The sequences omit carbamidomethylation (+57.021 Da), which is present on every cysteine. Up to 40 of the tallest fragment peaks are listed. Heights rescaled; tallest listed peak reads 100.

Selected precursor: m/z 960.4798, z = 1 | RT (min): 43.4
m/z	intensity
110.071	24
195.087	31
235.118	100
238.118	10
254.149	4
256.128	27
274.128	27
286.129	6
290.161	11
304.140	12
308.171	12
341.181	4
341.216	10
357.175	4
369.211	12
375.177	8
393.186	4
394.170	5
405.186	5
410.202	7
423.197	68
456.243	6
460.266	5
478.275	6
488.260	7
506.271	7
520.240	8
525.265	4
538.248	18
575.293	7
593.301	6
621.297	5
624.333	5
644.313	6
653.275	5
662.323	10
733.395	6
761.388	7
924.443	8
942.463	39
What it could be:
- HPSALSSVY | secure
Calculated mass: 959.4712 Da
Intensity explained: 50%
Protein match: Piezo-type mechanosensitive ion channel component 1 (PIEZO1, Q92508)
Precursor neutral mass: 959.473 Da
Order not shown by the fragments: H1-P2, S3-A4, S7-Y9
Fragment assignments: H immonium at 110.071, b2 at 235.118, int. PSA-18 at 238.118, int. PSA at 256.128, int. PSAL at 369.211, b4-18 at 375.177, b4 at 393.186, int. PSALS at 456.243, a5 at 478.275, b5-18 at 488.260, b5 at 506.271, b6-18 at 575.293, b6 at 593.301, b7-18 at 662.323, b8-18 at 761.388, parent-18 at 942.463

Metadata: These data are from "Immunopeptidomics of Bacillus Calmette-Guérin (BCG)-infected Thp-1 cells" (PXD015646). The study looks for mycobacterial peptides presented by HLA molecules on THP-1 macrophages infected with BCG, to find new tuberculosis vaccine antigens. HLA class I (W6/32) peptides were eluted from infected cells under several conditions (live or heat-killed BCG, with or without IFN-gamma plus anti-IL10, harvested at 1 or 7 days). Each sample was split into two HPLC fraction pools. Digestion protocol: none (no protease). Instrument of acquisition: Orbitrap Fusion Lumos.